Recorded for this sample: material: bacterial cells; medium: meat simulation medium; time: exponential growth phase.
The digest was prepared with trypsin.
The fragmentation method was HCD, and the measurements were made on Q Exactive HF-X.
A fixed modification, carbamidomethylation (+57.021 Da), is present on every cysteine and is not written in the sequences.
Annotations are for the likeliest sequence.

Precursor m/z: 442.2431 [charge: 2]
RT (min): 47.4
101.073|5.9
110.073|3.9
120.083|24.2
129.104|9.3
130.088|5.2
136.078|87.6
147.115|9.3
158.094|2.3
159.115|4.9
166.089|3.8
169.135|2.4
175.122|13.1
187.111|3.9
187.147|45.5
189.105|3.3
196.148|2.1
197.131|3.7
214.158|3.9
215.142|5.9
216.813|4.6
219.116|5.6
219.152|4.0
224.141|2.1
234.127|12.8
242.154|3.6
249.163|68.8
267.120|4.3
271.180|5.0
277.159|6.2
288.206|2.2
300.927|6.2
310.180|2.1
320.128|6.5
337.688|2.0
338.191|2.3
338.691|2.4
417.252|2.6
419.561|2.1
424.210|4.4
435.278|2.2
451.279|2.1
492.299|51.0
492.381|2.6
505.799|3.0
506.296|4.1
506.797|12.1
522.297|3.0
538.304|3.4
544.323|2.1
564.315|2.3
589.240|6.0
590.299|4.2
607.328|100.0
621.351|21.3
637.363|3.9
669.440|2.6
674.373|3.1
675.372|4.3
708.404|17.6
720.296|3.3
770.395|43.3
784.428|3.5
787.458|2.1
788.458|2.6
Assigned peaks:
607.328  y5
136.078  imm(Y)
249.163  a2
492.299  y4
770.395  y6
120.083  imm(F)
175.122  y1
320.128  int(N(deam)GF)
277.159  b2
271.180  y2-NH3
590.299  y5-NH3
158.094  y1-NH3
435.278  y3
288.206  y2
Potential peptides:
#1 LYN(deam)GFLR (firm, 99%)
PTMs: deamidation on N3; Chemical formula: C42H62N10O11; Monoisotopic mass: 882.4600 Da; Intensity explained: 60%; Bonds covered: 6 of 6; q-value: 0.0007; Precursor neutral mass: 882.472 Da; Residues whose order the peaks leave open: none